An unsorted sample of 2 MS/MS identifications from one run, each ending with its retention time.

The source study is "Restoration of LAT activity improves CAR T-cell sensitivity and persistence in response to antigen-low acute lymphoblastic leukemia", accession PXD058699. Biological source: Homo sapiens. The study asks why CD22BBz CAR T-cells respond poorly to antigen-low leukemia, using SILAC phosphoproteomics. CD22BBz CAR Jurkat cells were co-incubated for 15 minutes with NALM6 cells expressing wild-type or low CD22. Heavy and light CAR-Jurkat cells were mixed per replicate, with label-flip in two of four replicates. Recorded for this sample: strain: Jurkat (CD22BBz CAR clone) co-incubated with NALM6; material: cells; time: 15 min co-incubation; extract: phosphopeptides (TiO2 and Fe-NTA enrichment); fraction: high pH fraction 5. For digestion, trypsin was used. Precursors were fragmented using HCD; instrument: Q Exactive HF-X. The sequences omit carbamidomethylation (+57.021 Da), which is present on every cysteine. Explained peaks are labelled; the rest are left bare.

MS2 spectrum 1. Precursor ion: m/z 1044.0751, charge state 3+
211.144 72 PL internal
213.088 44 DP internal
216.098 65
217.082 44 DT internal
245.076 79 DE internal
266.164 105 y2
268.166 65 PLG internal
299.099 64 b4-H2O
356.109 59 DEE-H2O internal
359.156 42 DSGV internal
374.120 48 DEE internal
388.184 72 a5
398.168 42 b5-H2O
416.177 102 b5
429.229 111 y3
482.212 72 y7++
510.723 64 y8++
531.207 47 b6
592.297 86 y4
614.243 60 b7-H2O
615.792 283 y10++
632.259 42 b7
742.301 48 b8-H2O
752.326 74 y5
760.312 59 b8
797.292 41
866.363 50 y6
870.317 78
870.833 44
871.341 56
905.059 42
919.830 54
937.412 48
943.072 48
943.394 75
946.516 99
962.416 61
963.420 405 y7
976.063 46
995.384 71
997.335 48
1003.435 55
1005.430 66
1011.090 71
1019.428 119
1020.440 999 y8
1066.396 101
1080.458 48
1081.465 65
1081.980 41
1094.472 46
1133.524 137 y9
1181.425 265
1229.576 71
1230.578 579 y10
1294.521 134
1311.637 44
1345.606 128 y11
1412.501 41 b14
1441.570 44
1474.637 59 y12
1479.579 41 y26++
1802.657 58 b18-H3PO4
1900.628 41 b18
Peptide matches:
1. GDSGVDTQNS(ph)EGNADEEDPLGPNCYYDK(+4) - confident
tR = 76.5 min

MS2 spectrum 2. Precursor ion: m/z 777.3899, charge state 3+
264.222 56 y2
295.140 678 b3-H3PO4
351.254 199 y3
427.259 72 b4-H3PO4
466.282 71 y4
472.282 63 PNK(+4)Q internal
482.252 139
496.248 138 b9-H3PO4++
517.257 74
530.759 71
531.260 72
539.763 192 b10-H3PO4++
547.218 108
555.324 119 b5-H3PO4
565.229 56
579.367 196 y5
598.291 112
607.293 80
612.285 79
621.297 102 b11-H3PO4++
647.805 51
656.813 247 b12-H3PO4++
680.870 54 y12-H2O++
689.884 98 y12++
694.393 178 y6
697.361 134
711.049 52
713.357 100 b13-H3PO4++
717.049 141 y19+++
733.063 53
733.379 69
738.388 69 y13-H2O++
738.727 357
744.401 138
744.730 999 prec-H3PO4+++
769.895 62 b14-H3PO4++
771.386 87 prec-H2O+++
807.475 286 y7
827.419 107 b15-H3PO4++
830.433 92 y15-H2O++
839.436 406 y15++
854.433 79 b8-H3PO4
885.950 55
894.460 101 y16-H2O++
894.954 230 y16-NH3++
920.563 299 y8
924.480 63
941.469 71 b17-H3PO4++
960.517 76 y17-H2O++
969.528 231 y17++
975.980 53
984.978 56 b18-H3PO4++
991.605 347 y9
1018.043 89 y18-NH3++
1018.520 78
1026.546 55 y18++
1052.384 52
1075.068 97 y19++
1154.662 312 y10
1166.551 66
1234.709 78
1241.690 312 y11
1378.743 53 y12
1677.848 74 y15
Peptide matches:
1. T(ph)PNK(+4)QPSDHSYALLDLDSLK(+4) - confident
tR = 85.9 min